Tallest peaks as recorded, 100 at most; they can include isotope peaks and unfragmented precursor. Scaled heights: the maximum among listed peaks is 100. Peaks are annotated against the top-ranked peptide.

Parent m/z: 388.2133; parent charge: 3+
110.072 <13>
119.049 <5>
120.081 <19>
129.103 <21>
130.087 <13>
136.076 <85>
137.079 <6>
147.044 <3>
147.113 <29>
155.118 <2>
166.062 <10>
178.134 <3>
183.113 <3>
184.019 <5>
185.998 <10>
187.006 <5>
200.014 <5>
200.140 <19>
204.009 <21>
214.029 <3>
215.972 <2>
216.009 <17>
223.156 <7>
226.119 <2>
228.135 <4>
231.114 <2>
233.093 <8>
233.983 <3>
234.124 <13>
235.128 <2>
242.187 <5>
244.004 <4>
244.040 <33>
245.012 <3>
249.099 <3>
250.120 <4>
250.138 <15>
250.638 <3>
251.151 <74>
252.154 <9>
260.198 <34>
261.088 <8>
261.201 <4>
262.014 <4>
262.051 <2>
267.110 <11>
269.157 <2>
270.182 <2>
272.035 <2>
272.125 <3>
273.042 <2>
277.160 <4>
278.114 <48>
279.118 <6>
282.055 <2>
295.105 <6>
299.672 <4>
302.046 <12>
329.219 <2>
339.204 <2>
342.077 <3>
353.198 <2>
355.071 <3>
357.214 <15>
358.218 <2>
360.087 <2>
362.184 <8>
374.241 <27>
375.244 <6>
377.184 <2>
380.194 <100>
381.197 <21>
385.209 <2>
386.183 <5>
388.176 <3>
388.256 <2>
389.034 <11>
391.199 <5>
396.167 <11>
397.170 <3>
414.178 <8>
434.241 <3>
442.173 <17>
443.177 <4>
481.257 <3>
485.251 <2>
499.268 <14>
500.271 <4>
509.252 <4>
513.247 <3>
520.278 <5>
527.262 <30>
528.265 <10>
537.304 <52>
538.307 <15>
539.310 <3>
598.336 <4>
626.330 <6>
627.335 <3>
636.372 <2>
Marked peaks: 147.113 [y1] | 260.198 [y2] | 374.241 [y3] | 537.304 [y4] | 269.157 [y4^2] | 636.372 [y5] | 251.151 [b2] | 380.194 [b3] | 527.262 [b4] | 626.330 [b5] | 129.103 [y1-18] | 130.087 [y1-17] | 242.187 [y2-18] | 357.214 [y3-17] | 520.278 [y4-17] | 362.184 [b3-18] | 509.252 [b4-18] | 223.156 [a2] | 499.268 [a4] | 598.336 [a5] | 200.140 [int NL-28] | 228.135 [int NL] | 249.099 [int HE-18] | 250.120 [int YN-28] | 267.110 [int HE] | 278.114 [int YN] | 377.184 [int VYN] | 391.199 [int YNL] | 396.167 [int HEF-18] | 414.178 [int HEF] | 513.247 [int HEFV] | 110.072 [imm. H] | 120.081 [imm. F] | 136.076 [imm. Y] | 137.079 [imm. Y isotope] | 252.154 [b2 isotope] | 261.201 [y2 isotope] | 279.118 [int YN isotope] | 358.218 [y3-17 isotope] | 375.244 [y3 isotope] | 381.197 [b3 isotope] | 397.170 [int HEF-18 isotope] | 500.271 [a4 isotope] | 528.265 [b4 isotope] | 538.307 [y4 isotope] | 539.310 [y4 2nd isotope] | 627.335 [b5 isotope]
Sequence: LHEFVYNLK - confident, 99%
Mods: none; Monoisotopic mass: 1161.6182 Da; Precursor error: -0.1 ppm; Matched intensity: 72%; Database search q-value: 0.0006; Taxon: Plasmodium berghei

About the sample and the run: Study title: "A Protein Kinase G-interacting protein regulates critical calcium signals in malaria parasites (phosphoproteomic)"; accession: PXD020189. The sample is from Plasmodium berghei ANKA. Digestion: trypsin. The mass spectrometer was Orbitrap Fusion Lumos.